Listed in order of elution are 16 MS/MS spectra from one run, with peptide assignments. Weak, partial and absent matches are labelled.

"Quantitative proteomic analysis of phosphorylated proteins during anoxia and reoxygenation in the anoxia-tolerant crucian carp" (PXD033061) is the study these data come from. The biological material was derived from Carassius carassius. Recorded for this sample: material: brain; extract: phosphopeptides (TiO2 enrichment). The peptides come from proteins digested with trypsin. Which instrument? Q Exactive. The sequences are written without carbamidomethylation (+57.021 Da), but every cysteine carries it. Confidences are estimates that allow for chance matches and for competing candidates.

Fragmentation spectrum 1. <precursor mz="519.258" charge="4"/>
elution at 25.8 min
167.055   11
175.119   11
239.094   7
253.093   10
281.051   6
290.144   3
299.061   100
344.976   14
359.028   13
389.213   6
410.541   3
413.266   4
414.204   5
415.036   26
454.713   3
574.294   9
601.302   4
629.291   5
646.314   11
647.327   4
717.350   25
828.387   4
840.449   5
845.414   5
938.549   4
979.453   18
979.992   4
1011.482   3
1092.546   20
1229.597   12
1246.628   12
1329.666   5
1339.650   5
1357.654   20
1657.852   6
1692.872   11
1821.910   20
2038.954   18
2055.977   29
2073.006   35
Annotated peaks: 175.119 -> y_1 +R, 290.144 -> y_2 +D, 389.213 -> y_3 +V, 646.314 -> y_5 +QE, 717.350 -> y_6 +A, 845.414 -> y_7 +Q, 1692.872 -> y_14, 1821.910 -> y_15 +E, 979.992 -> y_16++ +H, 253.093 -> b_2 +DH, 454.713 -> b_7++, 979.453 -> b_8 +A, 1092.546 -> b_9 +L, 1229.597 -> b_10 +H, 410.541 -> b_10+++, 1357.654 -> b_11 +Q, 629.291 -> y_5-NH3, 828.387 -> y_7-NH3, 414.204 -> y_7-H2O++, 1339.650 -> b_11-H2O, 1329.666 -> a_11
Candidates, best first:
  DHEQRLEALHQAQEVDR - 99%
Calculated mass: 2072.9988 Da
Neutral mass: 2073.003 Da
Order not shown by the fragments: Q4-E7, Q13-E14

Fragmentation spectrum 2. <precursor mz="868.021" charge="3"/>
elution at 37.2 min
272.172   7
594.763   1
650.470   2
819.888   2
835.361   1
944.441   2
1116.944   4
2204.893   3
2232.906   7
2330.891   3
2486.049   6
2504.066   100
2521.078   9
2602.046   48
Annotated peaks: 272.172 -> y_2 +PR, 944.441 -> y_7, 594.763 -> y_9++ +ED, 2330.891 -> b_19, 2232.906 -> b_19-H3PO4, 1116.944 -> b_19-H3PO4++, 835.361 -> p-H3PO4+++, 2602.046 -> p
Candidates, best first:
  RAS[+79.9663]VCAEAYNPDEDEEEREPR - 35%
  RASVCAEAY[+79.9663]NPDEDEEEREPR - 25%
Neutral mass: 2601.041 Da

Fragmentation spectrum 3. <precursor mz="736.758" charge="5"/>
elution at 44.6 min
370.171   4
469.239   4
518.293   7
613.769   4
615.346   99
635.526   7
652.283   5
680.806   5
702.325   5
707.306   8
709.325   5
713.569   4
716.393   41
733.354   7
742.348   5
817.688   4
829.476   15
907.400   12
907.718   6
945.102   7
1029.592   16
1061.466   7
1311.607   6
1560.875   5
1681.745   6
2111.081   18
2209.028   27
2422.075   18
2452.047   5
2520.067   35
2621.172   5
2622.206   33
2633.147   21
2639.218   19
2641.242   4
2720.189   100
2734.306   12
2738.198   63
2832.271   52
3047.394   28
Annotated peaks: 518.293 -> y_5, 615.346 -> y_6 +P, 716.393 -> y_7 +T, 829.476 -> y_8 +L, 1029.592 -> y_10 +SL, 1560.875 -> y_15, 2734.306 -> y_25, 707.306 -> b_20+++, 817.688 -> b_23+++ +PPH, 2738.198 -> b_26 +SLS, 2520.067 -> b_24-H2O, 2633.147 -> b_25-H2O, 2720.189 -> b_26-H2O, 3047.394 -> b_29-H2O, 733.354 -> p-NH3^5, 370.171 -> int PGSQ, 469.239 -> int PGSQV
Candidates, best first:
  RGSGVTVSSDDHQTS[+79.9663]PGPHHPPHSLSLLTPGSQVK - 60%
  RGSGVTVSSDDHQT[+79.9663]SPGPHHPPHSLSLLTPGSQVK - 10%
  RGSGVT[+79.9663]VSSDDHQTSPGPHHPPHSLSLLTPGSQVK - 5%
  RGSGVTVS[+79.9663]SDDHQTSPGPHHPPHSLSLLTPGSQVK - 5%
Neutral mass: 3678.754 Da

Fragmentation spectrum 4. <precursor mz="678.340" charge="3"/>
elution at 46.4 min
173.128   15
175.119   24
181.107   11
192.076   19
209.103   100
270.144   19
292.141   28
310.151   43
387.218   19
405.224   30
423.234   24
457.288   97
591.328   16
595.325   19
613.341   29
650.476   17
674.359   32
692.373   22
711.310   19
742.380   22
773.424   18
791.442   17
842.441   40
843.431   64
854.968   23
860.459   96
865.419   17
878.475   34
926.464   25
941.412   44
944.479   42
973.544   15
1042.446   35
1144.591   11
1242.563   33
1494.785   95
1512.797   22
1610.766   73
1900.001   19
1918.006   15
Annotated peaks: 175.119 -> y_1 +R, 457.288 -> y_4 +PGK, 711.310 -> y_6 +SS[+79.9663], 941.412 -> y_8 +TE, 1042.446 -> y_9 +T, 1242.563 -> y_11 +SL, 1610.766 -> y_15, 209.103 -> b_2 +AH, 310.151 -> b_3 +T, 423.234 -> b_4 +L, 591.328 -> b_6 +PA, 692.373 -> b_7 +T, 791.442 -> b_8 +V, 878.475 -> b_9 +S, 613.341 -> y_6-H3PO4, 742.380 -> y_7-H3PO4, 843.431 -> y_8-H3PO4, 944.479 -> y_9-H3PO4, 1144.591 -> y_11-H3PO4, 1512.797 -> y_15-H3PO4, 292.141 -> b_3-H2O, 405.224 -> b_4-H2O, 674.359 -> b_7-H2O, 773.424 -> b_8-H2O, 387.218 -> b_8-H2O++, 860.459 -> b_9-H2O, 973.544 -> b_10-H2O, 181.107 -> a_2, 270.144 -> int PAT
Candidates, best first:
  AHTLPATVSLTTESS[+79.9663]PGKR - 85%
  AHTLPATVSLTTES[+79.9663]SPGKR - 10%
Calculated mass: 2031.9990 Da
Neutral mass: 2031.998 Da
Order not shown by the fragments: A1-H2, P5-A6, T12-E13, S14-S15, P16-K18

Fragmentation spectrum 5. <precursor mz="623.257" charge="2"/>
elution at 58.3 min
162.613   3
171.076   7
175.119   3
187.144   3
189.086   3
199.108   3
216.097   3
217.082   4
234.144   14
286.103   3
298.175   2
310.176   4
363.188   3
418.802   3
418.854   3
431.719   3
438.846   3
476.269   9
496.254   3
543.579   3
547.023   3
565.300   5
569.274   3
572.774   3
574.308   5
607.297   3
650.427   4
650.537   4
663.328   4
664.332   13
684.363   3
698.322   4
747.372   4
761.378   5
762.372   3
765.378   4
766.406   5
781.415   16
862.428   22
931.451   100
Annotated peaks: 234.144 -> y_2 +SK, 363.188 -> y_3 +E, 476.269 -> y_4 +L, 664.332 -> y_6 +GM, 765.378 -> y_7 +T, 862.428 -> y_8 +P, 431.719 -> y_8++, 217.082 -> b_2 +SE, 747.372 -> y_7-H2O, 931.451 -> y_9-H3PO4, 286.103 -> b_3-H3PO4, 189.086 -> a_2, 199.108 -> int PT
Candidates, best first:
  SES[+79.9663]PTGMLESK - 98%
Calculated mass: 1244.4996 Da
Neutral mass: 1244.499 Da
Order not shown by the fragments: S1-E2, G6-M7, S10-K11

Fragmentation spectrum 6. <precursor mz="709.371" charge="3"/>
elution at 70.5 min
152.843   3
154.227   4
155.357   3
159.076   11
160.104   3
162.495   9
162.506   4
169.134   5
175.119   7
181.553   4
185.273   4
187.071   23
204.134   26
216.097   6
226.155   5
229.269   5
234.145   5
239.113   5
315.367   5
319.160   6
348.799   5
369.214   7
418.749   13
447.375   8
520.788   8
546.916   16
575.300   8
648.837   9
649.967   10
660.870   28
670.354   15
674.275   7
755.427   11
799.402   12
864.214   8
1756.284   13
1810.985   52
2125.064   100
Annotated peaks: 204.134 -> y_2 +GK, 319.160 -> y_3 +D, 670.354 -> y_6 +HTL, 799.402 -> y_7 +E, 520.788 -> y_9++ +LK, 755.427 -> y_13++, 1810.985 -> y_16 +SVD, 187.071 -> b_2 +DA, 159.076 -> a_2
Candidates, best first:
  DAESVDKVLELKEHTLDGK - 90%
Calculated mass: 2125.0903 Da
Neutral mass: 2125.091 Da
Order not shown by the fragments: D1-A2, S4-D6, K7-E10, L11-K12, H14-L16, G18-K19

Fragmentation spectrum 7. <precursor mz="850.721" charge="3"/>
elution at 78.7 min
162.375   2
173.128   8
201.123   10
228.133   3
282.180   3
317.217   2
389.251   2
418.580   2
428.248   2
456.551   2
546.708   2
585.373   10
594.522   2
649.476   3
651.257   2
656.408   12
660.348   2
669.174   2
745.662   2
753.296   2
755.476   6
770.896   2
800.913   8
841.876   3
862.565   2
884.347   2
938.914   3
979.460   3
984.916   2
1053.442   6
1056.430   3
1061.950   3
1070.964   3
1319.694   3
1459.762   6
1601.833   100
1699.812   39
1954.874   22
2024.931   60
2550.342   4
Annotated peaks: 389.251 -> y_4, 585.373 -> y_6 +PV, 656.408 -> y_7 +A, 755.476 -> y_8 +V, 1061.950 -> y_19++, 201.123 -> b_2 +LS, 428.248 -> b_4 +VQ, 2024.931 -> y_19-H3PO4, 1053.442 -> y_19-NH3++, 282.180 -> b_3-H2O, 173.128 -> a_2
Candidates, best first:
  LSVQPS[+79.9663]DEDEEEEEVVAPVKGGK - 90%
Calculated mass: 2549.1422 Da
Neutral mass: 2549.141 Da
Order not shown by the fragments: L1-S2, V3-Q4, P5-V15, P18-V19, K20-K23

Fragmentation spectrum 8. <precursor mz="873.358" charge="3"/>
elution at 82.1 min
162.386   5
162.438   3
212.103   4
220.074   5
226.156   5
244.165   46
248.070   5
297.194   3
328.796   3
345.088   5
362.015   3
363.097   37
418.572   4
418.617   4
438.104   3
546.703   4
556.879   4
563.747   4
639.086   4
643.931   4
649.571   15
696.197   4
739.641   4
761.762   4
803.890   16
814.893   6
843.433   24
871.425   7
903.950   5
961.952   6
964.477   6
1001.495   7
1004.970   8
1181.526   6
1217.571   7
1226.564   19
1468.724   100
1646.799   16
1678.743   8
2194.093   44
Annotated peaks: 244.165 -> y_2 +PK, 1468.724 -> y_13, 248.070 -> b_2 +CS, 363.097 -> b_3 +D, 696.197 -> b_6 +MSD, 226.156 -> y_2-H2O, 345.088 -> b_3-H2O, 220.074 -> a_2
Candidates, best first:
  CSDMSDLSSS[+79.9663]PPGPYHQDAYVPK - 40%
  CSDMSDLS[+79.9663]SSPPGPYHQDAYVPK - 10%
Neutral mass: 2617.052 Da

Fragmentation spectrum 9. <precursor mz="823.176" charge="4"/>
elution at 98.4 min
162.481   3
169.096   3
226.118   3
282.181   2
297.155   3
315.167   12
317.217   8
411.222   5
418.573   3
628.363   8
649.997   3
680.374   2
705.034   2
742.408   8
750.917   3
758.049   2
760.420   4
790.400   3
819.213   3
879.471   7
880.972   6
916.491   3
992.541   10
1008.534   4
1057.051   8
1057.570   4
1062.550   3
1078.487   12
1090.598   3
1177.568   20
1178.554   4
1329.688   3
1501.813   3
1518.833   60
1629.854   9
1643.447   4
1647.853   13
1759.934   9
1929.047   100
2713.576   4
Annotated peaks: 317.217 -> y_3 +GIK, 628.363 -> y_6 +PVD, 742.408 -> y_7 +N, 879.471 -> y_8 +H, 992.541 -> y_9 +I, 1518.833 -> y_14, 1647.853 -> y_15 +E, 880.972 -> y_16++ +L, 916.491 -> y_17++ +A, 1929.047 -> y_18 +P, 1008.534 -> y_19++ +S, 1057.051 -> y_20++ +P, 705.034 -> y_20+++, 315.167 -> b_3 +NSI, 1078.487 -> b_10, 1177.568 -> b_11 +V, 1501.813 -> y_14-NH3, 750.917 -> y_14-H2O++, 1629.854 -> y_15-H2O, 297.155 -> b_3-H2O, 169.096 -> int PA, 226.118 -> int PQ, 282.181 -> int PAL, 411.222 -> int PALE
Candidates, best first:
  NSIVTS[+79.9663]PKGNVPSPALEPQTTVIHNPVDGIK - 75%
  NSIVT[+79.9663]SPKGNVPSPALEPQTTVIHNPVDGIK - 15%
Neutral mass: 3288.675 Da

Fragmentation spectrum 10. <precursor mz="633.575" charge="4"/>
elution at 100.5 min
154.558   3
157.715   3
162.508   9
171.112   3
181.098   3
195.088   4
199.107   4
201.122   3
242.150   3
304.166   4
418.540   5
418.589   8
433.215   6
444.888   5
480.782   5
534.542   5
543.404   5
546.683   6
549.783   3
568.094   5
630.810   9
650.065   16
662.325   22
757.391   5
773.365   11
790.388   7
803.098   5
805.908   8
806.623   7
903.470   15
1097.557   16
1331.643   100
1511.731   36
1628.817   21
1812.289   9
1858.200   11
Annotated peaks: 662.325 -> y_5, 790.388 -> y_6 +Q, 903.470 -> y_7 +L, 195.088 -> b_2 +HG, 1097.557 -> b_9, 630.810 -> b_10++ +Y, 1331.643 -> b_11 +A, 1628.817 -> b_14 +PTV, 773.365 -> y_6-NH3, 1511.731 -> b_13-H2O, 805.908 -> b_14-H2O++, 171.112 -> int PT-CO, 181.098 -> int PT-H2O, 199.107 -> int PT, 201.122 -> int TV, 242.150 -> int LQ
Candidates, best first:
  HGKRDDFLQYAPTVLQCLNQK - 90%
Calculated mass: 2530.2751 Da
Neutral mass: 2530.271 Da
Order not shown by the fragments: H1-G2, K3-Q9, P12-V14, C17-K21

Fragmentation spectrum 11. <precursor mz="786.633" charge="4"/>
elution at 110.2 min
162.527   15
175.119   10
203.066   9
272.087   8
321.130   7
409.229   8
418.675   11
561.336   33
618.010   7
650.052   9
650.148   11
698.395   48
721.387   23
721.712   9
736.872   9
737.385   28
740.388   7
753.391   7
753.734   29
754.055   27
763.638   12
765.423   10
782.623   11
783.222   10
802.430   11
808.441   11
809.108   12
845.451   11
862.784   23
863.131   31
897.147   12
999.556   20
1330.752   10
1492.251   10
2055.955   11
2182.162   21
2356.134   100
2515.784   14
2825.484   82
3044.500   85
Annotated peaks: 175.119 -> y_1 +R, 561.336 -> y_5, 698.395 -> y_6 +H, 999.556 -> y_9 +TSL, 1330.752 -> y_12 +AFL, 618.010 -> y_16+++, 765.423 -> y_20+++, 808.441 -> y_21+++ +E, 862.784 -> y_22+++ +Y, 203.066 -> b_2 +SD, 721.387 -> y_13-NH3++, 272.087 -> b_3-H3PO4
Candidates, best first:
  SDS[+79.9663]STYELDTIKQHQAFLTSLHSSVLR - 30%
  SDSSTY[+79.9663]ELDTIKQHQAFLTSLHSSVLR - 20%
  SDSS[+79.9663]TYELDTIKQHQAFLTSLHSSVLR - 15%
  SDSSTYELDT[+79.9663]IKQHQAFLTSLHSSVLR - 10%
Neutral mass: 3142.503 Da

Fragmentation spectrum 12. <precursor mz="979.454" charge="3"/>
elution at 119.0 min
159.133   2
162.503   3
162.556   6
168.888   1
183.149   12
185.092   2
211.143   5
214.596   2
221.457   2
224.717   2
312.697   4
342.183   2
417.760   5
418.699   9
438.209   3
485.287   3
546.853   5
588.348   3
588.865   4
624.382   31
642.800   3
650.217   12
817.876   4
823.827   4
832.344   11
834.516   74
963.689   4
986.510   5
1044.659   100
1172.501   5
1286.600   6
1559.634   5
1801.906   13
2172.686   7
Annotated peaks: 624.382 -> y_6, 312.697 -> y_6++, 834.516 -> y_8 +PL, 417.760 -> y_8++, 1044.659 -> y_10 +PL, 588.348 -> y_11++ +M, 832.344 -> b_18-H3PO4++, 183.149 -> int PL-CO, 211.143 -> int PL, 342.183 -> int MPL
Candidates, best first:
  GGVSSDQGAKDGYES[+79.9663]DGAMPLPLPGPVVR - 20%
  GGVS[+79.9663]SDQGAKDGYESDGAMPLPLPGPVVR - 20%
  GGVSS[+79.9663]DQGAKDGYESDGAMPLPLPGPVVR - 15%
Neutral mass: 2935.340 Da

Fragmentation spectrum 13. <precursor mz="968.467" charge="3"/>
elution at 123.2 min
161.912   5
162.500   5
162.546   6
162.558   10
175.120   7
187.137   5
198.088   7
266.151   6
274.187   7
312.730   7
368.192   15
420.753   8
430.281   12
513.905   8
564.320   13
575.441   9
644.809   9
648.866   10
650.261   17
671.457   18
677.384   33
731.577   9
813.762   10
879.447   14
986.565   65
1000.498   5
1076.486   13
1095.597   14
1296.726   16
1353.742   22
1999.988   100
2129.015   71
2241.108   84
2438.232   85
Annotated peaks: 175.120 -> y_1 +R, 274.187 -> y_2 +V, 430.281 -> y_4 +GV, 671.457 -> y_6 +LK, 986.565 -> y_9 +AED, 1296.726 -> y_13, 648.866 -> y_13++, 1353.742 -> y_14 +G, 677.384 -> y_14++, 1999.988 -> y_22, 1000.498 -> y_22++, 2129.015 -> y_23 +E, 2438.232 -> y_26 +PVL, 368.192 -> b_4-H3PO4, 564.320 -> b_6-H3PO4
Candidates, best first:
  GLQS[+79.9663]PVLEGGEGSMGAGPGGVAEDLKGVVR - 90%
Calculated mass: 2902.3896 Da
Neutral mass: 2902.379 Da
Order not shown by the fragments: G1-S4, P5-L7, G9-A16, P18-V21, A22-D24, L25-K26, G27-V28

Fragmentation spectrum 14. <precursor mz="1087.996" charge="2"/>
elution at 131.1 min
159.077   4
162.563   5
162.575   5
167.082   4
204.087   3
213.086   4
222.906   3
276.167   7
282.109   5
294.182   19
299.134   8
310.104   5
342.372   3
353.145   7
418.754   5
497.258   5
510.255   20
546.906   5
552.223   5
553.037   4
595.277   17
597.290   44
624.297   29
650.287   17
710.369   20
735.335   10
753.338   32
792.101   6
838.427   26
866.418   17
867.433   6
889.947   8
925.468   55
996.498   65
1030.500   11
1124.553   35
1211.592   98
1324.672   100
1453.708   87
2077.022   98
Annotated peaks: 294.182 -> y_2 +FK, 510.255 -> y_4 +SE, 597.290 -> y_5 +S, 710.369 -> y_6 +L, 838.427 -> y_7 +Q, 925.468 -> y_8 +S, 996.498 -> y_9 +A, 1124.553 -> y_10 +Q, 1211.592 -> y_11 +S, 1324.672 -> y_12 +L, 1453.708 -> y_13 +E, 889.947 -> y_16++ +PDL, 159.077 -> b_2 +SA, 299.134 -> b_4-H3PO4, 624.297 -> b_7-H3PO4, 753.338 -> b_8-H3PO4, 866.418 -> b_9-H3PO4, 213.086 -> int PD
Candidates, best first:
  SAAS[+79.9663]PDLELSQASQLSSEFK - 99%
Calculated mass: 2173.9780 Da
Neutral mass: 2173.977 Da
Order not shown by the fragments: S1-A2, A3-S4, P5-L7, S17-E18, F19-K20

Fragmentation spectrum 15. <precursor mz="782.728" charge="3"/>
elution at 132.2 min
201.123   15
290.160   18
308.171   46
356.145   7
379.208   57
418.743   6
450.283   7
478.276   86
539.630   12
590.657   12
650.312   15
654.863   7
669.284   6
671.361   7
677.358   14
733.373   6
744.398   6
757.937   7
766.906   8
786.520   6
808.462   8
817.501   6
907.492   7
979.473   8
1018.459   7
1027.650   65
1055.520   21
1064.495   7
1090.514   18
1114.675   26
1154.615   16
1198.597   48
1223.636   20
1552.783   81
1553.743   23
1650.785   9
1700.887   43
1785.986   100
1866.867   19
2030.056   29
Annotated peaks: 308.171 -> b_3 +AVH, 379.208 -> b_4 +A, 478.276 -> b_5 +V, 766.906 -> b_15++, 201.123 -> y_2-H2O, 290.160 -> b_3-H2O, 1700.887 -> b_17-H3PO4, 907.492 -> b_18-H3PO4++, 2030.056 -> b_20-H3PO4, 1055.520 -> b_20-H2O++, 450.283 -> a_5
Candidates, best first:
  AVHAVPFVRPGVGMNVS[+79.9663]LTDLS - 65%
  AVHAVPFVRPGVGMNVSLT[+79.9663]DLS - 20%
Neutral mass: 2345.162 Da

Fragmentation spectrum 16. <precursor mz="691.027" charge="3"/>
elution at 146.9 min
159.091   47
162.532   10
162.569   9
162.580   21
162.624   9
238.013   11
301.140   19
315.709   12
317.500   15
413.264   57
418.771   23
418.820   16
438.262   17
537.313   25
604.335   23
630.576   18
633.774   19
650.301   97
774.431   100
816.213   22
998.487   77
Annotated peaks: 604.335 -> y_6, 774.431 -> y_8 +AV, 537.313 -> y_10++ +WL, 998.487 -> b_10, 159.091 -> imm W
Candidates, best first:
  TPEQGADTVVWLAVSEAAVK - 60%
Neutral mass: 2070.059 Da